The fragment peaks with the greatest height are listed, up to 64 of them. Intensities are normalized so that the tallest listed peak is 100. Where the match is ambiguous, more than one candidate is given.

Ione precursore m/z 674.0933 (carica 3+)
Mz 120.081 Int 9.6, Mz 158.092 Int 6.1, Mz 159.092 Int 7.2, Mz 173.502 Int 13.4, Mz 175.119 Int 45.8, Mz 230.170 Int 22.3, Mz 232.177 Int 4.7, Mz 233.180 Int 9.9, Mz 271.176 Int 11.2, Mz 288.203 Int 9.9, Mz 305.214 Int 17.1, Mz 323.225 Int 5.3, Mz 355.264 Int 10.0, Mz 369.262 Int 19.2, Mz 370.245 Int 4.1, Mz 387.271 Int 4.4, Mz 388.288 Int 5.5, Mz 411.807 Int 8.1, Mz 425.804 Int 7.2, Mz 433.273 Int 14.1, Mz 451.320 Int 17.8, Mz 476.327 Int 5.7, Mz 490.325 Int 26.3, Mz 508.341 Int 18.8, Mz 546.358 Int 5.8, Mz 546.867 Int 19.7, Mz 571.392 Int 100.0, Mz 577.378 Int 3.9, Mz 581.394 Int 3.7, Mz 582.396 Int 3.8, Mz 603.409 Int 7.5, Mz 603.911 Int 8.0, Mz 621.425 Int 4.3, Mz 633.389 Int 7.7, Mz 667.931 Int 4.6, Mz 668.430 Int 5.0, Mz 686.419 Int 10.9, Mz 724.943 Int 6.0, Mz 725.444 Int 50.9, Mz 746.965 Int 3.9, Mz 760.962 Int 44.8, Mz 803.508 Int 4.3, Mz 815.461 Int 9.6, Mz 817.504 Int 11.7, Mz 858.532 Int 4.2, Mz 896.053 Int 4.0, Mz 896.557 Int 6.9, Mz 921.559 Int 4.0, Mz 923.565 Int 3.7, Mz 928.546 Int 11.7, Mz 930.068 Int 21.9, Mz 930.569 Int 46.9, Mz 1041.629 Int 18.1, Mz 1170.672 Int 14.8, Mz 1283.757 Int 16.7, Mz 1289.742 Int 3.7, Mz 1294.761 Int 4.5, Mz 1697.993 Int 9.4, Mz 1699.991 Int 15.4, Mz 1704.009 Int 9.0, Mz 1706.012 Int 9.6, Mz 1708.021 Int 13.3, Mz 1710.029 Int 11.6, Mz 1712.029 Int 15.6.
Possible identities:
  [+304.2071]-K[+304.2071]IELLEDALVLR: 0.99
Monoisotopic mass: 2019.2589 Da
Backbone bonds with an ion: 11 of 11
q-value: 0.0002
Protein match: Synaptosomal-associated protein 47 (Snap47, Q6P6S0)
Protein's organism: Rattus norvegicus
Measured neutral mass: 2019.258 Da
Stretches of unproven order: none
Ion assignments:
* 175.12 = y1
* 288.20 = y2
* 387.27 = y3
* 571.39 = y5
* 686.42 = y6
* 815.46 = y7
* 928.55 = y8
* 1041.63 = y9
* 1170.67 = y10
* 1283.76 = y11
* 369.26 = b1++
* 425.80 = b2++
* 490.33 = b3++
* 546.87 = b4++
* 603.41 = b5++
* 667.93 = b6++
* 725.44 = b7++
* 760.96 = b8++
* 817.50 = b9++
* 158.09 = y1-NH3
* 271.18 = y2-NH3
* 370.25 = y3-NH3
* 858.53 = b10-NH3++
* 305.21 = cleaved tag
* 603.91 = b5++ isotope
* 668.43 = b6++ isotope

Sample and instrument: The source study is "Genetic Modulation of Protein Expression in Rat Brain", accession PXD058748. Species: Rattus norvegicus. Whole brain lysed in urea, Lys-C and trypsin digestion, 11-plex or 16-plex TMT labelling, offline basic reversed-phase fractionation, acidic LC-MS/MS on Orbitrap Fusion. For digestion, trypsin was used. MS instrument: Orbitrap Fusion | fragmentation: HCD.